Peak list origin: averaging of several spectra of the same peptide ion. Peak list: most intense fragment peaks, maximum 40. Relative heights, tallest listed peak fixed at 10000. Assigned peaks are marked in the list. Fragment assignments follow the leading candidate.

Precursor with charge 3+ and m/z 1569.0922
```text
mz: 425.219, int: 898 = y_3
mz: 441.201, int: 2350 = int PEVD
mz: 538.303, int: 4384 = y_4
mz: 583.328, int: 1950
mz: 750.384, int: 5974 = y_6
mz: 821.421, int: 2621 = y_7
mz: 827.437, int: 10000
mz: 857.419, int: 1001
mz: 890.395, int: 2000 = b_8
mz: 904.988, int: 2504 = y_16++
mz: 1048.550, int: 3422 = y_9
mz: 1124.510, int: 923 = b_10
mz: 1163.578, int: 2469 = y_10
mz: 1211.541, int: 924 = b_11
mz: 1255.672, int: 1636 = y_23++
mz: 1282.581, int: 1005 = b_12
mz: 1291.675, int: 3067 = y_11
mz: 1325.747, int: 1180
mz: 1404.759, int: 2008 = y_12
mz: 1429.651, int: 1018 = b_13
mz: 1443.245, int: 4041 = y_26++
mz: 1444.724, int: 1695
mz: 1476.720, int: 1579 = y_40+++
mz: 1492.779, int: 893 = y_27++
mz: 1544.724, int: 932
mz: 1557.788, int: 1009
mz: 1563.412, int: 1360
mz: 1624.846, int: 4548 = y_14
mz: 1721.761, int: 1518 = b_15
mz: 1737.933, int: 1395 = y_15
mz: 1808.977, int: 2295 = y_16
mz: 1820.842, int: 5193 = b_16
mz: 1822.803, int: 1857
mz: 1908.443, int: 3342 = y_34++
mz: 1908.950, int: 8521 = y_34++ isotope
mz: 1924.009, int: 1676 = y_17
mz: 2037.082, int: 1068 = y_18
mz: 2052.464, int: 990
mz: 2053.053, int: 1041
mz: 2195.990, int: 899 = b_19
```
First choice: YNPEVDTAPHSAFYEVPYDATTSLLDALGYIKDNLAPDLSYR, probability 0.99
Modified residues: none | Chemical formula: C214H314N50O70 | Calculated monoisotopic mass: 4704.2548 Da | Intensity explained: 76% | Protein's organism: Escherichia coli | Residues the ladder does not order: Y1-N2, P3-A8, P9-H10, Y14-E15, P17-D19, A20-L24, G29-Y30, N34-L35, P37-D38, S40-R42

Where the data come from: Sample origin: Escherichia coli. MS2 fragmentation method: HCD.